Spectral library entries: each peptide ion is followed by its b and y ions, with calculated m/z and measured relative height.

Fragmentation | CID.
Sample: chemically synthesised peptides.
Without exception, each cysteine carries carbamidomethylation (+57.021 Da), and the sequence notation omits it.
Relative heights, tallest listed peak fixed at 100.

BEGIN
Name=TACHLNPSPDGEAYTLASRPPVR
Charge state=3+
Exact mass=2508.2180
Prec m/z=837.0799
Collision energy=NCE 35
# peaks
* 274.187 1 [y2]
* 292.136 1 [b5++]
* 333.123 2 [b3]
* 349.158 1 [b6++]
* 356.217 1 [y6++]
* 371.240 1 [y3]
* 441.200 1 [b8++]
* 448.277 1 [y8++]
* 468.293 3 [y4]
* 470.182 4 [b4]
* 547.240 1 [b10++]
* 580.333 1 [y10++]
* 583.266 11 [b5]
* 615.851 3 [y11++]
* 624.394 1 [y5]
* 640.272 1 [b12++]
* 675.791 1 [b13++]
* 680.373 4 [y12++]
* 697.309 21 [b6]
* 708.883 22 [y13++]
* 757.322 2 [b14++]
* 766.397 3 [y14++]
* 782.463 2 [y7]
* 794.361 2 [b7]
* 807.846 3 [b15++]
* 814.923 15 [y15++]
* 858.439 6 [y16++]
* 864.388 2 [b16++]
* 881.393 2 [b8]
* 895.547 1 [y8]
* 906.966 100 [y17++]
* 943.423 1 [b18++]
* 963.987 62 [y18++]
* 978.446 1 [b9]
* 996.595 1 [y9]
* 1020.529 30 [y19++]
* 1021.473 5 [b19++]
* 1070.000 1 [b20++]
* 1089.059 6 [y20++]
* 1093.473 3 [b10]
* 1118.526 1 [b21++]
* 1150.495 1 [b11]
* 1159.658 1 [y10]
* 1168.060 5 [b22++]
* 1169.074 2 [y21++]
* 1204.592 1 [y22++]
* 1230.695 1 [y11]
* 1279.537 1 [b12]
* 1350.574 1 [b13]
* 1359.738 1 [y12]
* 1416.759 1 [y13]
* 1513.638 1 [b14]
* 1531.786 1 [y14]
* 1614.685 1 [b15]
* 1727.769 1 [b16]
END

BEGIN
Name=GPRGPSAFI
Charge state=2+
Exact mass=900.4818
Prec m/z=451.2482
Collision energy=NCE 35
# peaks
* 132.102 3 [y1]
* 155.081 1 [b2]
* 233.132 2 [b5++]
* 276.648 1 [b6++]
* 279.170 23 [y2]
* 311.183 2 [b3]
* 312.167 2 [b7++]
* 350.207 2 [y3]
* 374.211 1 [y7++]
* 385.701 100 [b8++]
* 422.737 1 [y8++]
* 437.239 1 [y4]
* 465.257 1 [b5]
* 534.292 2 [y5]
* 552.289 5 [b6]
* 591.314 1 [y6]
* 623.326 33 [b7]
* 747.415 1 [y7]
* 770.394 32 [b8]
END

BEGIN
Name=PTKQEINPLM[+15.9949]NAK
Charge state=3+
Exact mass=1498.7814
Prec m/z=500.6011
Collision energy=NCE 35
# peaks
* 147.113 1 [y1]
* 199.108 3 [b2]
* 218.150 1 [y2]
* 228.134 2 [b4++]
* 240.118 1 [y4++]
* 292.656 1 [b5++]
* 296.660 1 [y5++]
* 327.203 4 [b3]
* 332.193 1 [y3]
* 345.186 52 [y6++]
* 349.198 20 [b6++]
* 402.208 17 [y7++]
* 406.219 18 [b7++]
* 454.745 3 [b8++]
* 455.261 7 [b4]
* 458.750 2 [y8++]
* 479.228 73 [y4]
* 511.287 1 [b9++]
* 523.271 1 [y9++]
* 584.304 7 [b5]
* 587.300 2 [y10++]
* 592.312 8 [y5]
* 641.827 5 [b11++]
* 651.348 12 [y11++]
* 677.345 3 [b12++]
* 689.365 100 [y6]
* 697.388 16 [b6]
* 701.872 26 [y12++]
* 803.408 21 [y7]
* 811.431 13 [b7]
* 908.484 1 [b8]
* 916.492 1 [y8]
* 1021.568 1 [b9]
* 1045.535 1 [y9]
* 1173.593 1 [y10]
END

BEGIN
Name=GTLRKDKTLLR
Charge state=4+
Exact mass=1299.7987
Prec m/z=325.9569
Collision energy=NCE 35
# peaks
* 144.605 1 [y2++]
* 159.076 6 [b2]
* 175.119 6 [y1]
* 186.124 1 [b5+++]
* 201.147 7 [y3++]
* 214.634 1 [b4++]
* 224.466 1 [b6+++]
* 251.671 6 [y4++]
* 267.164 1 [b7+++]
* 288.203 35 [y2]
* 291.855 1 [y7+++]
* 300.847 1 [b8+++]
* 336.195 1 [b6++]
* 338.542 2 [b9+++]
* 343.889 5 [y8+++]
* 373.232 4 [y6++]
* 381.584 100 [y9+++]
* 400.243 79 [b7++]
* 401.287 33 [y3]
* 415.266 15 [y10+++]
* 428.262 7 [b4]
* 437.279 3 [y7++]
* 450.767 1 [b8++]
* 502.335 4 [y4]
* 507.309 1 [b9++]
* 515.330 1 [y8++]
* 556.357 1 [b5]
* 563.851 1 [b10++]
* 571.872 1 [y9++]
* 622.396 1 [y10++]
* 630.430 1 [y5]
* 671.383 1 [b6]
END

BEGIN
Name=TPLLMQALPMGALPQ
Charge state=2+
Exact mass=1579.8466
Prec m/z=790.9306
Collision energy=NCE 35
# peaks
* 244.129 20 [y2]
* 312.192 1 [b3]
* 357.213 7 [y3]
* 425.276 2 [b4]
* 428.250 1 [y4]
* 485.272 1 [y5]
* 556.316 1 [b5]
* 616.312 2 [y6]
* 684.375 4 [b6]
* 713.365 50 [y7]
* 755.412 9 [b7]
* 826.449 5 [y8]
* 868.496 37 [b8]
* 897.486 2 [y9]
* 965.549 2 [b9]
* 1025.545 2 [y10]
* 1096.589 4 [b10]
* 1153.611 1 [b11]
* 1156.585 5 [y11]
* 1224.648 13 [b12]
* 1269.669 3 [y12]
* 1337.732 100 [b13]
* 1434.785 7 [b14]
END

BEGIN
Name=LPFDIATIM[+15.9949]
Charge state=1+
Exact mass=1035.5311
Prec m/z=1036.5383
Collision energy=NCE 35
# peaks
* 358.213 3 [b3]
* 380.185 2 [y3]
* 451.222 5 [y4]
* 473.239 44 [b4]
* 564.306 6 [y5]
* 586.324 31 [b5]
* 657.361 44 [b6]
* 679.333 2 [y6]
* 758.408 48 [b7]
* 826.401 7 [y7]
* 871.492 100 [b8]
* 923.454 5 [y8]
END

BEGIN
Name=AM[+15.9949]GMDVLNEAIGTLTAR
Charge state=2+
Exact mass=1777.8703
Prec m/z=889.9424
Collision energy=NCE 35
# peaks
* 276.101 1 [b3]
* 347.204 10 [y3]
* 407.142 2 [b4]
* 460.288 17 [y4]
* 466.264 3 [y9++]
* 522.169 7 [b5]
* 523.285 3 [y10++]
* 561.336 14 [y5]
* 618.357 100 [y6]
* 621.237 14 [b6]
* 629.362 3 [y12++]
* 731.441 38 [y7]
* 734.321 21 [b7]
* 752.395 10 [y14++]
* 780.906 5 [y15++]
* 802.478 33 [y8]
* 848.364 11 [b8]
* 854.424 3 [y16++]
* 931.521 21 [y9]
* 977.407 13 [b9]
* 1045.564 54 [y10]
* 1048.444 14 [b10]
* 1158.648 51 [y11]
* 1161.528 37 [b11]
* 1218.549 5 [b12]
* 1257.716 12 [y12]
* 1319.597 6 [b13]
* 1372.743 15 [y13]
* 1432.681 4 [b14]
* 1503.784 2 [y14]
* 1533.729 3 [b15]
* 1560.805 9 [y15]
* 1604.766 4 [b16]
END

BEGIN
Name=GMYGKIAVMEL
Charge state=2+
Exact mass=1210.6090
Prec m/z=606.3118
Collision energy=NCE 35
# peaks
* 189.069 2 [b2]
* 261.145 40 [y2]
* 269.128 1 [b5++]
* 352.133 4 [b3]
* 361.189 1 [b7++]
* 392.185 50 [y3]
* 402.238 1 [y7++]
* 409.154 3 [b4]
* 476.243 10 [b9++]
* 491.253 29 [y4]
* 512.281 42 [y9++]
* 537.249 13 [b5]
* 540.764 100 [b10++]
* 562.291 16 [y5]
* 577.801 50 [y10++]
* 650.333 12 [b6]
* 675.375 6 [y6]
* 721.370 38 [b7]
* 803.470 3 [y7]
* 820.439 100 [b8]
* 860.491 14 [y8]
* 951.479 47 [b9]
* 1023.554 14 [y9]
* 1080.522 14 [b10]
END

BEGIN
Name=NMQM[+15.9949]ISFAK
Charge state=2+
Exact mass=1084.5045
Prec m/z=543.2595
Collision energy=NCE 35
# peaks
* 218.150 22 [y2]
* 246.091 15 [b2]
* 283.171 1 [y5++]
* 365.218 21 [y3]
* 374.149 13 [b3]
* 420.718 20 [y7++]
* 452.250 37 [y4]
* 486.238 34 [y8++]
* 521.185 15 [b4]
* 565.334 18 [y5]
* 634.269 16 [b5]
* 712.370 34 [y6]
* 721.301 9 [b6]
* 840.428 100 [y7]
* 868.369 4 [b7]
* 939.406 8 [b8]
* 971.469 2 [y8]
END

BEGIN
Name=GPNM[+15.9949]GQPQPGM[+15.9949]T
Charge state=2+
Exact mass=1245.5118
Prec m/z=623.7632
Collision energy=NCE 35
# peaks
* 267.101 2 [y2]
* 269.124 1 [b3]
* 324.122 1 [y3]
* 416.160 3 [b4]
* 421.175 100 [y4]
* 473.181 2 [b5]
* 549.234 3 [y5]
* 601.240 81 [b6]
* 646.286 89 [y6]
* 698.293 3 [b7]
* 774.345 2 [y7]
* 826.351 98 [b8]
* 831.367 3 [y8]
* 923.404 1 [b9]
* 978.402 1 [y9]
* 980.425 2 [b10]
* 1127.461 1 [b11]
END

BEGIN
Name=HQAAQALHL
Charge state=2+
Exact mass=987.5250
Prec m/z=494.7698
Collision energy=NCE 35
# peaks
* 227.145 1 [y4++]
* 266.125 29 [b2]
* 269.161 32 [y2]
* 291.174 1 [y5++]
* 304.151 3 [b6++]
* 337.162 5 [b3]
* 360.693 2 [b7++]
* 362.211 1 [y7++]
* 382.245 23 [y3]
* 408.199 4 [b4]
* 426.240 10 [y8++]
* 429.222 100 [b8++]
* 453.282 10 [y4]
* 536.258 3 [b5]
* 581.341 3 [y5]
* 607.295 9 [b6]
* 652.378 11 [y6]
* 720.379 52 [b7]
* 723.415 64 [y7]
* 851.473 19 [y8]
* 857.438 4 [b8]
END

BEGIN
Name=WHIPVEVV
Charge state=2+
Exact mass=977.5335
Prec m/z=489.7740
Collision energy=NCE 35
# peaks
* 217.155 7 [y2]
* 317.179 1 [b5++]
* 324.146 1 [b2]
* 346.197 1 [y3]
* 381.700 5 [b6++]
* 396.734 1 [y7++]
* 431.235 100 [b7++]
* 437.230 3 [b3]
* 445.266 1 [y4]
* 534.282 1 [b4]
* 542.318 3 [y5]
* 633.351 3 [b5]
* 655.403 1 [y6]
* 762.393 20 [b6]
* 792.461 1 [y7]
* 861.462 24 [b7]
END